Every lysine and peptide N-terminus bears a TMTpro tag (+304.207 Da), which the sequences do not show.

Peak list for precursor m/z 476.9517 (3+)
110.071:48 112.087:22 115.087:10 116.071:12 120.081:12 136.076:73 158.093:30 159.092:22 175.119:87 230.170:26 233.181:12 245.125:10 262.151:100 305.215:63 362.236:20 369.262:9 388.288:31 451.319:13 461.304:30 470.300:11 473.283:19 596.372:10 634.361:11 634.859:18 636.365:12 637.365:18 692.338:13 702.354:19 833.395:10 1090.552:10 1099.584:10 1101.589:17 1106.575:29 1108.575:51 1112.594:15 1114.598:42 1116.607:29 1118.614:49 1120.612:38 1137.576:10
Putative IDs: {"KMAVESR": "very high"}
Modifications: only the fixed ones
Protein match: Isoform 2 of Histone deacetylase complex subunit SAP18 (SAP18, O00422-2)
Residues: 19-25
Residues whose order the peaks leave open: M2-A3, V4-E5
Peaks accounted for:
110.071 48 n/a
112.087 22 immonium R-NH3
115.087 10 n/a
116.071 12 n/a
120.081 12 n/a
136.076 73 n/a
158.093 30 y1-NH3
159.092 22 n/a
175.119 87 y1
230.170 26 n/a
233.181 12 n/a
245.125 10 y2-NH3
262.151 100 y2
305.215 63 whole tag
362.236 20 n/a
369.262 9 b1²⁺
388.288 31 n/a
451.319 13 n/a
461.304 30 n/a
470.300 11 b3²⁺
473.283 19 n/a
596.372 10 n/a
634.361 11 n/a
634.859 18 n/a
636.365 12 n/a
637.365 18 n/a
692.338 13 y6
702.354 19 n/a
833.395 10 n/a
1090.552 10 n/a
1099.584 10 n/a
1101.589 17 n/a
1106.575 29 n/a
1108.575 51 n/a
1112.594 15 n/a
1114.598 42 n/a
1116.607 29 n/a
1118.614 49 n/a
1120.612 38 n/a
1137.576 10 n/a

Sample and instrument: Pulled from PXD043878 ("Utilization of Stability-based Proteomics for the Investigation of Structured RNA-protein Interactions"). Sample species: Homo sapiens. Conditions of this sample: strain: LNCaP; material: nuclear lysate. The protease here was trypsin. Instrument: Orbitrap Exploris 480 (fragmentation by HCD).